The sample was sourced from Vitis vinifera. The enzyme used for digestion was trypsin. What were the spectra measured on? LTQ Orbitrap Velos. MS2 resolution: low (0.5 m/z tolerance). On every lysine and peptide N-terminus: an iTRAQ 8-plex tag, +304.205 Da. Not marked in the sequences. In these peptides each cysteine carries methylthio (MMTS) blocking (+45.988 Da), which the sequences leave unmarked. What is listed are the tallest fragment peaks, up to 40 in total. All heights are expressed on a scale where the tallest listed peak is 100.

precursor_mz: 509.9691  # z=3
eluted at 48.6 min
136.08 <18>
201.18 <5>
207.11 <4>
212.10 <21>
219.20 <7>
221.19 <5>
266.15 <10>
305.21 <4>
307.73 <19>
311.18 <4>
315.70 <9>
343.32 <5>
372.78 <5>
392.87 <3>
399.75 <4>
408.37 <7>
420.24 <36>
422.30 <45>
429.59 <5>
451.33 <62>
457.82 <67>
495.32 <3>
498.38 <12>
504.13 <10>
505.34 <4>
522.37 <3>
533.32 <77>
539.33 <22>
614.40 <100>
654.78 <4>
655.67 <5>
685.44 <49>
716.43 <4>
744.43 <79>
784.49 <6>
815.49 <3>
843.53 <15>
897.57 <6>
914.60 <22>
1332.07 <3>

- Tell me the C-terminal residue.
  That is lysine (K).

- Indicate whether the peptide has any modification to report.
  No, none.

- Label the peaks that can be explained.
  451.33 (y(1) +K) | 614.40 (y(2) +Y) | 307.73 (y(2) 2+) | 685.44 (y(3) +A) | 343.32 (y(3) 2+) | 784.49 (y(4) +V) | 392.87 (y(4) 2+) | 498.38 (y(6) 2+ +PN) | 420.24 (b(1) +D) | 533.32 (b(2) +I) | 315.70 (b(3) 2+ +P) | 744.43 (b(4) +N) | 372.78 (b(4) 2+) | 843.53 (b(5) +V) | 422.30 (b(5) 2+) | 914.60 (b(6) +A) | 457.82 (b(6) 2+) | 539.33 (b(7) 2+ +Y) | 897.57 (b(6)-NH3) | 504.13 (precursor-H2O 3+) | 136.08 (immonium Y)

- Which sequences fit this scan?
  DIPNVAYK (0.99)

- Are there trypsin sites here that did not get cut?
  Count: 0.

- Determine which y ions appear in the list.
  y1, y2, y3, y4 and y6.

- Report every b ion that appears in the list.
  b1, b2, b3, b4, b5, b6 and b7.

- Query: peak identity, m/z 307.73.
  m/z 307.73 represents y(2) 2+, namely the last 2 residues (YK), charge 2+.